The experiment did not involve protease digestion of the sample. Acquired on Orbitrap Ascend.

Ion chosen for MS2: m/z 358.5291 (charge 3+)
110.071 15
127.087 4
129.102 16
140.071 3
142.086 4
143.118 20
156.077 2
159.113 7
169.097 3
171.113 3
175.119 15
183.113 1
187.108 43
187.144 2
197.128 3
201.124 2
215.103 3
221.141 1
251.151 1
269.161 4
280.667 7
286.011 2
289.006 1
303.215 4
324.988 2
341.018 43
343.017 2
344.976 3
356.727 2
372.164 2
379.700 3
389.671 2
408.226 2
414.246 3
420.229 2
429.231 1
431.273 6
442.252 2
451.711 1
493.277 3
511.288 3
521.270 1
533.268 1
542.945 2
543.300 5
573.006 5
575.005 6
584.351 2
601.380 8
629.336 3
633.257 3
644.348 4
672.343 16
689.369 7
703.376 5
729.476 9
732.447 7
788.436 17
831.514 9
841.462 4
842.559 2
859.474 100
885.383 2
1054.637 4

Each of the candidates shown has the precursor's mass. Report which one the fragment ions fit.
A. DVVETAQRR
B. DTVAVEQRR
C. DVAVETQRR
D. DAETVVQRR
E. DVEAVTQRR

Answer: C (DVAVETQRR). b and y ions matched in the spectrum: 3 for A, 1 for B, 6 for C, 1 for D and 4 for E.

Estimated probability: 99%
Peak labels: 143.12 = internal VA-CO; 171.11 = internal VA; 175.12 = y1; 187.11 = a2; 215.10 = b2; 280.67 = y4++; 442.25 = y3-NH3; 543.30 = y4-NH3; 672.34 = y5-NH3; 689.37 = y5; 788.44 = y6; 841.46 = y7-H2O; 859.47 = y7